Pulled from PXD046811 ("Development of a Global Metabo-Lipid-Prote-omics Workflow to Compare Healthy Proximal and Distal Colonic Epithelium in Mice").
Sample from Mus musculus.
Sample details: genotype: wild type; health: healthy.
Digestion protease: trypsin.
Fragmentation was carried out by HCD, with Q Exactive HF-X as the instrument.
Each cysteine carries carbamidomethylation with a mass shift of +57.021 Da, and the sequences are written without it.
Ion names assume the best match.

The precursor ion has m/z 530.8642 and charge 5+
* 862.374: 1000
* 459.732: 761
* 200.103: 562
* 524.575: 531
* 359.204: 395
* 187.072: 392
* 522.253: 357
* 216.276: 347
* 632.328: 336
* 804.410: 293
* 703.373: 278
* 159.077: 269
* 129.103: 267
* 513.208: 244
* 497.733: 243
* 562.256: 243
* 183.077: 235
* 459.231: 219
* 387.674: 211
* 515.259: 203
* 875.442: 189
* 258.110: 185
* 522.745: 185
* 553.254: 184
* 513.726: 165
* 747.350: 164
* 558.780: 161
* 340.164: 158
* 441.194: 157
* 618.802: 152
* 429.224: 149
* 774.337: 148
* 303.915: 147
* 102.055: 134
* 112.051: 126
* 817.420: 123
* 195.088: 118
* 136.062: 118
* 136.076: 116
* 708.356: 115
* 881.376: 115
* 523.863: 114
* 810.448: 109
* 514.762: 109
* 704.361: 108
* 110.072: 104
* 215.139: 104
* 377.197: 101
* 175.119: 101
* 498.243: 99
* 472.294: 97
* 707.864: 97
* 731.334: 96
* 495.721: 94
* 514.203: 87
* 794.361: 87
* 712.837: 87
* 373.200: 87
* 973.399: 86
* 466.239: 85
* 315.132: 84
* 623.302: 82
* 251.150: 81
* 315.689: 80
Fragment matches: y1 +R (175.119); y5++ (340.164); y7 +SD (881.376); y7++ (441.194); y8++ +I (497.733); y9++ +E (562.256); y10++ +L (618.802); y12++ +ST (712.837); b2 +GH (195.088); b10+++ (377.197); b13++ +PST (707.864); y9-H2O++ (553.254); immonium E (102.055); immonium H (110.072)
Proposed sequence: GHTHVDKKPEPSTLEISDDKCTR (90%)
Mods: only the fixed ones
Calculated monoisotopic mass: 2649.2817 Da
Error: +1.1 ppm
Explained intensity: 16%
Backbone bonds with an ion: 9 of 22
Protein match: OTU domain-containing protein 4 (Otud4, B2RRE7)
Location: 519-541
Protein's organism: Mus musculus
Residues the ladder does not order: G1-H2, T3-E10, S12-T13, S17-D18, D19-T22
Probable second peptide in the scan: AQDDCLPSR, 2+, precursor 531.24. Ions: b2 (200.103); b3 (315.132); y3 (359.204); y6 (747.350); y7 (862.374)